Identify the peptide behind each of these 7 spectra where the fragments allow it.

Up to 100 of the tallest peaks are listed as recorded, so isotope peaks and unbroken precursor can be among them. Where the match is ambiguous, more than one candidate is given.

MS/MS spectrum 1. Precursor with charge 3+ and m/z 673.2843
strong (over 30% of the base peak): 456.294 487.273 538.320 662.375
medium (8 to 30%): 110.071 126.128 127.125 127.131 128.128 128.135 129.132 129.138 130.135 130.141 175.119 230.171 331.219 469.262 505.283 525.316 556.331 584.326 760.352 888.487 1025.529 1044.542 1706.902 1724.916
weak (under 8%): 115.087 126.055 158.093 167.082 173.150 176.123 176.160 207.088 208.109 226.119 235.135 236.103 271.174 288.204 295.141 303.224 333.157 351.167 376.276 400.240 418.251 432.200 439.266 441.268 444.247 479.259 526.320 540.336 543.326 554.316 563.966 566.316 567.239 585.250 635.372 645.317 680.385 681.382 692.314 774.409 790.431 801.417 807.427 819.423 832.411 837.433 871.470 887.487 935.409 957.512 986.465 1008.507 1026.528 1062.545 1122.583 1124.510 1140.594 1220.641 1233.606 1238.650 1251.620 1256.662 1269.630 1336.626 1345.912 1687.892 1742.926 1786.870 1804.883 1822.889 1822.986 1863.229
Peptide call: [TMT6plex]-TSS[Phospho]PPSS[Phospho]PQHS[Phospho]PALR
Probability: 0.80
Other candidates: [TMT6plex]-TSSPPS[Phospho]S[Phospho]PQHS[Phospho]PALR [0.10]; [TMT6plex]-TSS[Phospho]PPS[Phospho]SPQHS[Phospho]PALR [0.05]
The doubt is over which residue is modified.
Organism: Homo sapiens
Ions assigned under the best match:
imm(H)	110.071
reporter ion	126.128
reporter ion	127.125
reporter ion	127.131
reporter ion	128.128
reporter ion	128.135
reporter ion	129.132
reporter ion	129.138
reporter ion	130.135
reporter ion	130.141
y1-NH3	158.093
y1	175.119
y1 isotope	176.123
whole tag	230.171
y2-NH3	271.174
y2	288.204
a1	303.224
b1	331.219
b2-H2O	400.240
b2	418.251
y4-NH3	439.266
y8-H3PO4++	444.247
y4	456.294
b3-H3PO4	487.273
y5-H3PO4	525.316
y5-H3PO4 isotope	526.320
b3-H2O	567.239
b4-H3PO4	584.326
b3	585.250
y6-H3PO4	662.375
y6	760.352
y7-H3PO4	790.431
y8-H3PO4	887.487
b7-H3PO4	935.409

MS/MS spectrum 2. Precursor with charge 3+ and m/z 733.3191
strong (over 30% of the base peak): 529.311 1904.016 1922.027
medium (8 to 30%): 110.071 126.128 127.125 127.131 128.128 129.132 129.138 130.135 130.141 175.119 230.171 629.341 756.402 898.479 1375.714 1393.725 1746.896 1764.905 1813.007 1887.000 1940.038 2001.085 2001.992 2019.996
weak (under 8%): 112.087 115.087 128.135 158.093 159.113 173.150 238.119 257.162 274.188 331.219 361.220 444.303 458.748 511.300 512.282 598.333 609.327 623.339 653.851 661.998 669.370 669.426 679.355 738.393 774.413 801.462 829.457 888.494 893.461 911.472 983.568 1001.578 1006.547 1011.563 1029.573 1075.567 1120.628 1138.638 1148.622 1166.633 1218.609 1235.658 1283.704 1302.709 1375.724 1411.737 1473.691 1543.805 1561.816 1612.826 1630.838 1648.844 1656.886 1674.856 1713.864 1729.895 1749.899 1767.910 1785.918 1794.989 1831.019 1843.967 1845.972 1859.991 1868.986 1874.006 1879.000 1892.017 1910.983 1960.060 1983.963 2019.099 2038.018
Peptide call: [TMT6plex]-TLS[Phospho]RC[Carbamidomethyl]S[Phospho]LHSAS[Phospho]PASVR
Probability: 0.85
Other candidates: [TMT6plex]-TLSRC[Carbamidomethyl]S[Phospho]LHS[Phospho]AS[Phospho]PASVR [0.05]
The doubt is over which residue is modified.
Mods: a TMT 6/10/11-plex tag on the N-terminus, phosphorylation on S3, carbamidomethylation on C5, phosphorylation on S6 and phosphorylation on S11; Calculated monoisotopic mass: 2196.9356 Da; Organism: Homo sapiens
Ions assigned under the best match:
imm(H)	110.071
imm(R-NH3)	112.087
reporter ion	126.128
reporter ion	127.125
reporter ion	127.131
reporter ion	128.128
reporter ion	128.135
reporter ion	129.132
reporter ion	129.138
reporter ion	130.135
reporter ion	130.141
y1-NH3	158.093
y1	175.119
whole tag	230.171
y2-NH3	257.162
y2	274.188
b1	331.219
y3	361.220
b2	444.303
y5-H2O	511.300
y5-NH3	512.282
y5	529.311
y6-H3PO4	598.333
y7-H3PO4	669.370
b4-H3PO4	669.426
y8-H3PO4	756.402
b5-H3PO4	829.457
y9-H3PO4	893.461
y10-H3PO4	1006.547

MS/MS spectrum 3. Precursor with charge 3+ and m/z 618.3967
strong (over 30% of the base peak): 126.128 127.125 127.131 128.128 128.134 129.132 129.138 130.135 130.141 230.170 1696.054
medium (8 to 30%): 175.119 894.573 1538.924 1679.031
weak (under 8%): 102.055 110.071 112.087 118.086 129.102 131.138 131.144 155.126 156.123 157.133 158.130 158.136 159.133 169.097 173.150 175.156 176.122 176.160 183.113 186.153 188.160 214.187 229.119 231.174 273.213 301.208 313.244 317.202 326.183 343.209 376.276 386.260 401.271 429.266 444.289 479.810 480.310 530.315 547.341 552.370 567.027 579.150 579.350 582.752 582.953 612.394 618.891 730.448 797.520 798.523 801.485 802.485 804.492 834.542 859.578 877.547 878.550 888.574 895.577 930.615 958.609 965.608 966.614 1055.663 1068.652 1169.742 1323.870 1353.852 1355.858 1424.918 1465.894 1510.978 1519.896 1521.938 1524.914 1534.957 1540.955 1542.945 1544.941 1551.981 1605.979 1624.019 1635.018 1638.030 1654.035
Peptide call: [TMT6plex]-AQTK[TMT6plex]APPK[TMT6plex]PAR selected as M+1
Probability: 0.99
Mods: a TMT 6/10/11-plex tag on the N-terminus, a TMT 6/10/11-plex tag on K4 and a TMT 6/10/11-plex tag on K8; Calculated monoisotopic mass: 1851.1663 Da; Organism: Homo sapiens
Ions assigned:
imm(R-NH3)	112.087
reporter ion	126.128
reporter ion	127.125
reporter ion	127.131
reporter ion	128.128
reporter ion	128.134
reporter ion	129.132
reporter ion	129.138
reporter ion	130.135
reporter ion	130.141
reporter ion	131.138
reporter ion	131.144
y1	175.119
y1 isotope	176.122
whole tag	230.170
whole tag isotope	231.174
a1	273.213
b1	301.208
y3-NH3	326.183
y3	343.209
a2	401.271
b2	429.266
b4++	444.289
b5++	479.810
b5++ isotope	480.310
b3	530.315
parent-NH3+++	612.394
y5	797.520
y5 isotope	798.523
y6-NH3	877.547
y6-NH3 isotope	878.550
y6	894.573
y6 isotope	895.577
a5	930.615
b5	958.609
y7	965.608
y7 isotope	966.614
b6	1055.663
y10-NH3	1534.957
y10	1551.981

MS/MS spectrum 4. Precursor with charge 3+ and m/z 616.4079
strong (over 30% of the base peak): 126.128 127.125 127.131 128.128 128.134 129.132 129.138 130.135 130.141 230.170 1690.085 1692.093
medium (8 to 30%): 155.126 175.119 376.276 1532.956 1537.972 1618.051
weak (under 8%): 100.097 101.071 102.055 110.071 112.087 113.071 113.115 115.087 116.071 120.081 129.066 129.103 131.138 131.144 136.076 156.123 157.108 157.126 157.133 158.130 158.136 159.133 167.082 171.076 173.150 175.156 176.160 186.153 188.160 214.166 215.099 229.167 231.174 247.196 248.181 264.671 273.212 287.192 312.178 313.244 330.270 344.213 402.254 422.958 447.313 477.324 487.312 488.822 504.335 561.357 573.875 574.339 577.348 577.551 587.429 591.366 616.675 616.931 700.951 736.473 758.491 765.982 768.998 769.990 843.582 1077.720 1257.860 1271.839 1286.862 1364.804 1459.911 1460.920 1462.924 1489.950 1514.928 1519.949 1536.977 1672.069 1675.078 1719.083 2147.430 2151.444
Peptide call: [TMT6plex]-GGK[TMT6plex]GLGK[TMT6plex]GGAK[TMT6plex] selected as M+1
Probability: 0.90
Mods: a TMT 6/10/11-plex tag on the N-terminus, a TMT 6/10/11-plex tag on K3, a TMT 6/10/11-plex tag on K7 and a TMT 6/10/11-plex tag on K11; Calculated monoisotopic mass: 1845.1971 Da; Organism: Homo sapiens
Ions assigned:
reporter ion	126.128
reporter ion	127.125
reporter ion	127.131
reporter ion	128.128
reporter ion	128.134
reporter ion	129.132
reporter ion	129.138
reporter ion	130.135
reporter ion	130.141
reporter ion	131.138
reporter ion	131.144
whole tag	230.170
whole tag isotope	231.174
b1	287.192
b2	344.213
y1	376.276
y2	447.313
y3-NH3	487.312
y3	504.335
y4	561.357
b4	758.491

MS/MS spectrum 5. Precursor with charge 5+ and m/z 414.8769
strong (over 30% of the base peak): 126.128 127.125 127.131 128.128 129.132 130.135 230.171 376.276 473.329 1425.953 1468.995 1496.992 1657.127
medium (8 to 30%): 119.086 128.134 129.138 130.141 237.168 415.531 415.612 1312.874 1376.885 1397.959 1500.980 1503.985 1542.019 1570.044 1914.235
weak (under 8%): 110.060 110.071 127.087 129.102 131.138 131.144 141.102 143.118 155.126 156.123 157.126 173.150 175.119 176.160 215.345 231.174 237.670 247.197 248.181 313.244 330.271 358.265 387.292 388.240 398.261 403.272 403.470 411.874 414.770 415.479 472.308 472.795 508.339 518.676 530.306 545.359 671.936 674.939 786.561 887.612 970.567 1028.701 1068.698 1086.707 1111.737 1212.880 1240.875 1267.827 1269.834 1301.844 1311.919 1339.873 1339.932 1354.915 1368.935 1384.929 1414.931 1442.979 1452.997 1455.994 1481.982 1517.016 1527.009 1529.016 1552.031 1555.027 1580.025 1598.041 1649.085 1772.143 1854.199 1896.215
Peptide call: K[TMT6plex]PK[TMT6plex]K[TMT6plex]AAGGATPK[TMT6plex]
Probability: 0.55
Other candidates: [TMT6plex]-KPK[TMT6plex]K[TMT6plex]AAGGATPK[TMT6plex] [0.20]
The doubt is over which residue is modified.
Ions assigned under the best match:
reporter ion	126.128
reporter ion	127.125
reporter ion	127.131
reporter ion	128.128
reporter ion	128.134
reporter ion	129.132
reporter ion	129.138
reporter ion	130.135
reporter ion	130.141
reporter ion	131.138
reporter ion	131.144
whole tag	230.171
whole tag isotope	231.174
y2++	237.168
y2++ isotope	237.670
a1	330.271
y1-H2O	358.265
y1	376.276
y2	473.329
int(K[TMT6plex]K[TMT6plex]A)	786.561
a5	1212.880
b5	1240.875
b6	1311.919
b7	1368.935
a8	1397.959
b8	1425.953
a9	1468.995
b9	1496.992
a10	1570.044
b10-H2O	1580.025
b10	1598.041

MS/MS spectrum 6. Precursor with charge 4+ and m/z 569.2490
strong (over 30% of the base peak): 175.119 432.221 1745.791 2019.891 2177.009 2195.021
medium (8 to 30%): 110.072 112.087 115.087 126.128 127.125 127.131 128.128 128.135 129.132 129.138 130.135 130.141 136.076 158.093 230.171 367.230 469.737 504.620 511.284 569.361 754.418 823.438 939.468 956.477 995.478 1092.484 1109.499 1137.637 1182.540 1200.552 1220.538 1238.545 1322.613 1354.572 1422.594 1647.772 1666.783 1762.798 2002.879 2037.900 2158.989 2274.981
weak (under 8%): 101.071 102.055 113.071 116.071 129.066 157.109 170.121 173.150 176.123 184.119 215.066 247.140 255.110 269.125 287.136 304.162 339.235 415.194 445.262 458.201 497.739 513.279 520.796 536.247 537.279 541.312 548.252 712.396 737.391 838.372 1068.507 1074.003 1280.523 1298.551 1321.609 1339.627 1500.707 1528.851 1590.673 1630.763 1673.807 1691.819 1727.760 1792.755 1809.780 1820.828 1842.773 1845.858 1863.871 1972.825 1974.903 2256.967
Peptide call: [TMT6plex]-HSGSRSDEDRY[Phospho]QN[Deamidated]GAER
Probability: 0.90
Mods: a TMT 6/10/11-plex tag on the N-terminus, phosphorylation on Y11 and deamidation on N13; Calculated monoisotopic mass: 2272.9661 Da; Organism: Homo sapiens
Ions assigned:
imm(Q)	101.071
imm(E)	102.055
imm(H)	110.072
imm(R-NH3)	112.087
reporter ion	126.128
reporter ion	127.125
reporter ion	127.131
reporter ion	128.128
reporter ion	128.135
reporter ion	129.132
reporter ion	129.138
reporter ion	130.135
reporter ion	130.141
imm(Y)	136.076
y1-H2O	157.109
y1-NH3	158.093
y1	175.119
y1 isotope	176.123
b1++	184.119
whole tag	230.171
b3-H2O++	247.140
y2-NH3	287.136
y2	304.162
a1	339.235
b1	367.230
y4-NH3	415.194
y4	432.221
b7-H2O++	469.737
b3	511.284
b5-NH3	737.391
b5	754.418
b6-H2O	823.438
b7	956.477
b9-H2O	1182.540
b9	1200.552
b10-NH3	1339.627
b13	1842.773

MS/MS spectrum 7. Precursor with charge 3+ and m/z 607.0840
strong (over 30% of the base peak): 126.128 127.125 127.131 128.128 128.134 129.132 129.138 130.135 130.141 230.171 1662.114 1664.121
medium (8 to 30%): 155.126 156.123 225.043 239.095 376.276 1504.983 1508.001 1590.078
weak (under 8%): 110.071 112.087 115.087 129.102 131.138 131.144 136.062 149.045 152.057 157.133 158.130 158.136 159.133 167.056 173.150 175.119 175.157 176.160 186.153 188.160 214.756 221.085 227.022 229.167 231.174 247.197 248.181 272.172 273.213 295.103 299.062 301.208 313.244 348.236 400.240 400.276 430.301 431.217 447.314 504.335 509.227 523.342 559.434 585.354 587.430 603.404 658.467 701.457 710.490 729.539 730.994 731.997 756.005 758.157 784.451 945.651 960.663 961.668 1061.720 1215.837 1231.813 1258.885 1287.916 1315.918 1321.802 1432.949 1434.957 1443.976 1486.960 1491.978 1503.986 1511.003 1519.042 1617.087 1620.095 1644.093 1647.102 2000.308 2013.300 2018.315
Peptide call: [TMT6plex]-K[TMT6plex]AVTK[TMT6plex]VQK[TMT6plex] selected as M+1
Probability: 0.90
Mods: a TMT 6/10/11-plex tag on the N-terminus, a TMT 6/10/11-plex tag on K1, a TMT 6/10/11-plex tag on K5 and a TMT 6/10/11-plex tag on K8; Calculated monoisotopic mass: 1817.2274 Da; Organism: Homo sapiens
Ions assigned:
reporter ion	126.128
reporter ion	127.125
reporter ion	127.131
reporter ion	128.128
reporter ion	128.134
reporter ion	129.132
reporter ion	129.138
reporter ion	130.135
reporter ion	130.141
reporter ion	131.138
reporter ion	131.144
whole tag	230.171
whole tag isotope	231.174
y1	376.276
y2	504.335
a1	559.434
b1	587.430
y3	603.404
b2	658.467
a3	729.539
y4	960.663
y4 isotope	961.668
b5	1215.837
y7	1231.813

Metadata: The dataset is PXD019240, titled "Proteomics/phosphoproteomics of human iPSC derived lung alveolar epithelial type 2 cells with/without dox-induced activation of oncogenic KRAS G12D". The biological source of the sample is Homo sapiens. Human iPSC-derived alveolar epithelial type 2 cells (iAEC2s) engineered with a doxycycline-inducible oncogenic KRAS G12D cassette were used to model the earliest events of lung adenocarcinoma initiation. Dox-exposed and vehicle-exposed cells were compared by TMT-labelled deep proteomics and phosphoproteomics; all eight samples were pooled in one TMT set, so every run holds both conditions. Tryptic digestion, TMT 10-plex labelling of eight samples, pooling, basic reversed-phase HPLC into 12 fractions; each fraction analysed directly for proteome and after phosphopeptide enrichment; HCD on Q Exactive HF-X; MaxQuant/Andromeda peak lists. Proteolysis was carried out with trypsin. The instrument was Q Exactive HF-X. Fragment peaks have been charge-reduced to 1+ wherever their charge could be determined.